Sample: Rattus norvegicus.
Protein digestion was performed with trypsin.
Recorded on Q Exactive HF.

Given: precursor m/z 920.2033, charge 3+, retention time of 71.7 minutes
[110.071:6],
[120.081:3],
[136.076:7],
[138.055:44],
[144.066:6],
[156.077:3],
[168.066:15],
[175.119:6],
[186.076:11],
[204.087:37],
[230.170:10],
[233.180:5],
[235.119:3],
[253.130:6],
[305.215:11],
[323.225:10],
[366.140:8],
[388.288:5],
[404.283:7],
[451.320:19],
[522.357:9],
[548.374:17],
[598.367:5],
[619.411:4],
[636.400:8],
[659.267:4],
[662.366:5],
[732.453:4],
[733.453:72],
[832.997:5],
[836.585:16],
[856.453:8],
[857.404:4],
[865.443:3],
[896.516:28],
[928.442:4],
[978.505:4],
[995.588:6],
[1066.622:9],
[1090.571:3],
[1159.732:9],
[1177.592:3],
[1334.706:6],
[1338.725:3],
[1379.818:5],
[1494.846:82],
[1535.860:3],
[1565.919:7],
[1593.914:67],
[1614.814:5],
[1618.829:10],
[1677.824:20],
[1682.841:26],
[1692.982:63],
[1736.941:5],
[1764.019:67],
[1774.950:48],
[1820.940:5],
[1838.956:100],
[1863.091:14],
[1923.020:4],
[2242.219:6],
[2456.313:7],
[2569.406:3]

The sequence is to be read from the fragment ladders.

The precursor at m/z 920.2033, charge 3+, has a neutral mass of 2757.588 Da.

y series (read from the C-terminus; start 19.018, water plus a proton):
y1 451.320: +432.302 = K(+304.21)
y2 522.357: +71.037 = A
y3 636.400: +114.043 = N
y4 733.453: +97.053 = P
y5 896.516: +163.063 = Y
y6 995.588: +99.072 = V
y7 1066.622: +71.034 = A
y 1923.020: +856.398 = an unread stretch
Delta mass, final y ion to intact peptide (MH+): 835.58 = possibly K(+304.21) + V, after taking off the terminal +304.21 (order not shown)

b-ion ladder, read starting at the N-terminus, from a single proton (1.007):
b1 404.283: +403.276 = V with the terminal +304.21
b2 836.585: +432.302 = K(+304.21)
b 1159.732: +323.147 = possibly H + W (order not shown)
b 1379.818: +220.086 = possibly G + Y (order not shown)
b 1494.846: +115.028 = D
b 1593.914: +99.068 = V
b 1692.982: +99.068 = V
b 1764.019: +71.037 = A
b 1863.091: +99.072 = V

Sequence with mass gaps: [TMTpro]-VK[TMTpro][gap 323.147][gap 220.086]DVVAVYPNAK[TMTpro].

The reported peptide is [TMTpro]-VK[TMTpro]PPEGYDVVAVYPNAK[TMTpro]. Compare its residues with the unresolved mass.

The gap of 323.147 is PPE, calculated 323.148.
The gap of 220.086 is GY, calculated 220.085.
The whole peptide comes to 2757.589 Da, against 2757.588 measured.

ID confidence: almost certain, 99%
Peak identities:
m/z 136.076: immonium Y
m/z 305.215: whole tag
m/z 404.283: b(1)
m/z 451.320: y(1)
m/z 522.357: y(2)
m/z 636.400: y(3)
m/z 659.267: internal-PPEGYD
m/z 733.453: y(4)
m/z 836.585: b(2)
m/z 856.453: y(13)-NH3^2
m/z 896.516: y(5)
m/z 995.588: y(6)
m/z 1066.622: y(7)
m/z 1159.732: b(5)
m/z 1379.818: b(7)
m/z 1494.846: b(8)
m/z 1565.919: a(9)
m/z 1593.914: b(9)
m/z 1692.982: b(10)
m/z 1764.019: b(11)
m/z 1863.091: b(12)
m/z 1923.020: y(15)